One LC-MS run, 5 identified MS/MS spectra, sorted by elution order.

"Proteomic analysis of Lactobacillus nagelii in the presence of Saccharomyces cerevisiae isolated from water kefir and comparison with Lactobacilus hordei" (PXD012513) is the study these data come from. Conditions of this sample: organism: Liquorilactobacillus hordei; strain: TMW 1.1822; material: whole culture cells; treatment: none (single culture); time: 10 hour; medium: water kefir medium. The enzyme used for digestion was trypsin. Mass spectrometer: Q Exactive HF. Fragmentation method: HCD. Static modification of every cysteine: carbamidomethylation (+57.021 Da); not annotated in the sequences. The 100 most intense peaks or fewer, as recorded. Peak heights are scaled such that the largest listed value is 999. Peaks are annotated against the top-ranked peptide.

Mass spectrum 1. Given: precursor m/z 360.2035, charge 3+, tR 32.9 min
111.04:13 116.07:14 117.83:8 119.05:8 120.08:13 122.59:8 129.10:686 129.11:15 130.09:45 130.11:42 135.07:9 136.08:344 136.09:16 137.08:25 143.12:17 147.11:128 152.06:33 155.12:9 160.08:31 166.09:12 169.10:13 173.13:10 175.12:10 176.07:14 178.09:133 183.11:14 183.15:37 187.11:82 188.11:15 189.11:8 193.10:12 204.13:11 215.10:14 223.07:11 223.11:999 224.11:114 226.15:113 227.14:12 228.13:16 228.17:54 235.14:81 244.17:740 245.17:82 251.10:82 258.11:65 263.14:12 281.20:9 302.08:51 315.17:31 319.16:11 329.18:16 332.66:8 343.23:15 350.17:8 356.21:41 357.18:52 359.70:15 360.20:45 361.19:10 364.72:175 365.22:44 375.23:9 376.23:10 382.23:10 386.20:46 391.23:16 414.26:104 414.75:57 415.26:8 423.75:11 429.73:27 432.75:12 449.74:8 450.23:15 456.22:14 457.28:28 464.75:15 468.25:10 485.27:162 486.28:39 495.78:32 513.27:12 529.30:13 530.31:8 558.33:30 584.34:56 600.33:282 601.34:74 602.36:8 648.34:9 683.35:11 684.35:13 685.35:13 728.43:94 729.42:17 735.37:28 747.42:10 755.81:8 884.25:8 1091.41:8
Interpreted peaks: 122.59 y2++, 129.10 y1-H2O+, 130.09 y1-NH3+, 130.11 y1-H2O+ iso1, 136.08 imm Y, 137.08 imm Y iso1, 147.11 y1+, 223.11 a2+, 224.11 a2+ iso1, 226.15 y2-H2O+, 227.14 y2-NH3+, 228.17 internal VK, 235.14 internal YV-CO, 244.17 y2+, 245.17 y2+ iso1, 251.10 b2+, 258.11 internal ADA, 263.14 internal YV, 315.17 internal KAD, 343.23 y3+, 350.17 b3+, 356.21 y7-NH3++, 357.18 internal ADAV, 364.72 y7++, 365.22 y7++ iso1, 386.20 internal KADA, 391.23 internal YVK, 414.26 y8++, 495.78 y9++, 529.30 y5+, 600.33 y6+, 601.34 y6+ iso1, 728.43 y7+, 735.37 b7+
Candidate sequences:
* SYVKADAVPK at M+1 [99%]
Modifications: none
Molecular formula: C49H80N12O15
Calculated mass: 1076.5866 Da
Bond coverage: 8 of 9
Taxon: Liquorilactobacillus hordei

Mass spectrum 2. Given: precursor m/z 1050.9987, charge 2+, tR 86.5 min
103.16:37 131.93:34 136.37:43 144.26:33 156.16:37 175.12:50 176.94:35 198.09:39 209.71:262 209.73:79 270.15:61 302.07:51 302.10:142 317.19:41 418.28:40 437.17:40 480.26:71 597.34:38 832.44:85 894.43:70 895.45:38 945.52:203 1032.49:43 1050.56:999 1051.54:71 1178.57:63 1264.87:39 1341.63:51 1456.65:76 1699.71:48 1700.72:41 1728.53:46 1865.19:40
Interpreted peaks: 175.12 y1+, 270.15 b3-H2O+, 317.19 y3+, 480.26 y4+, 894.43 y8+, 1178.57 y11+, 1341.63 y12+, 1456.65 y13+
Candidate sequences:
* ISSLNEDYQGVDDAIYAAR at M+1 [90%]
Modifications: none
Molecular formula: C90H138N24O34
Calculated mass: 2098.9807 Da
Bond coverage: 7 of 18
Taxon: Liquorilactobacillus hordei

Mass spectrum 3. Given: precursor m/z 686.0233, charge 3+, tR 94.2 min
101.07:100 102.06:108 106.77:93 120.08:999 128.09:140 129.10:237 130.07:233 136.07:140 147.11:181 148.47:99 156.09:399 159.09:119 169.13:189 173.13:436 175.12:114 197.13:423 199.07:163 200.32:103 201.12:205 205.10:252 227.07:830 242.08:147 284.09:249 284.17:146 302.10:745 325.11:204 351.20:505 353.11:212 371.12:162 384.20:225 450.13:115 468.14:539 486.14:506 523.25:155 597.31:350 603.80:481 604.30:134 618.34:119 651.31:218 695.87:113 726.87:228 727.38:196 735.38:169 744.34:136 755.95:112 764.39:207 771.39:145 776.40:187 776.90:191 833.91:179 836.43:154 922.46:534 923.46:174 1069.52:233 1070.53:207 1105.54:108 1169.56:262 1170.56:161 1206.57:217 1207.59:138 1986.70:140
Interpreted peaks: 120.08 imm F, 129.10 y1-H2O+, 147.11 y1+, 205.10 b2+, 284.17 y2+, 597.31 y5+, 744.34 y6+, 771.39 y15++, 836.43 y8-CH4SO+, 1169.56 y11+, 1170.56 y11+ iso1
Candidate sequences:
* FGLPVLSTAPATGVM(+15.99)PTDHK at M+1 [90%]
Modifications: oxidation on M15
Molecular formula: C92H147N23O28S
Calculated mass: 2054.0507 Da
Bond coverage: 7 of 19
Taxon: Liquorilactobacillus hordei

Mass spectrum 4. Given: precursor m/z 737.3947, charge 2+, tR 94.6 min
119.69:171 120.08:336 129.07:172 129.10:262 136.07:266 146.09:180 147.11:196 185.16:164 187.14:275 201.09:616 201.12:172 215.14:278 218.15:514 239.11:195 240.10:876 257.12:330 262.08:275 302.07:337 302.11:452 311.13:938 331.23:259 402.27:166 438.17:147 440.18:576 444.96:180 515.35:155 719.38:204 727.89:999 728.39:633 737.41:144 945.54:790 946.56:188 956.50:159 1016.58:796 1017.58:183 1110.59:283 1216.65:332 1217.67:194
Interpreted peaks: 129.07 internal AG, 129.10 y1-H2O+, 147.11 y1+, 201.09 internal AE, 201.12 y2-NH3+, 218.15 y2+, 239.11 b2-H2O+, 240.10 b2-NH3+, 257.12 b2+, 311.13 b3-NH3+, 331.23 y3+, 402.27 y4+, 440.18 b4-NH3+, 515.35 y5+, 727.89 p-H2O++, 728.39 p-H2O++ iso1, 945.54 y9+, 1016.58 y10+, 1017.58 y10+ iso1, 1216.65 y12+
Candidate sequences:
* QQAEAGEMILALAK at M+1 [99%]
Modifications: none
Molecular formula: C63H109N17O21S
Calculated mass: 1471.7705 Da
Bond coverage: 8 of 13
Taxon: Liquorilactobacillus hordei

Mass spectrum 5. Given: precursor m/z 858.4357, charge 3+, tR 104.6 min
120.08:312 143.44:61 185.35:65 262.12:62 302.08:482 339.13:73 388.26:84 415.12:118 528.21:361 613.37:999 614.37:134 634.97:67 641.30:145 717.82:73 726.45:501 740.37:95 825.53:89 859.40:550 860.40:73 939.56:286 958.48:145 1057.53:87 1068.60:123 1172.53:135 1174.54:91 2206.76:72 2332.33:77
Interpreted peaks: 120.08 imm F, 262.12 internal FN, 388.26 y3+, 613.37 y5+, 614.37 y5+ iso1, 726.45 y6+, 825.53 y7+, 939.56 y8+, 958.48 y17-H2O++, 1057.53 b10+, 1068.60 y9+, 1172.53 b11+
Candidate sequences:
* LGFIAHMDTADFNAENVLPQLQK at M+1 [85%]
Modifications: none
Molecular formula: C115H178N30O35S
Calculated mass: 2571.2792 Da
Bond coverage: 8 of 22
Taxon: Liquorilactobacillus hordei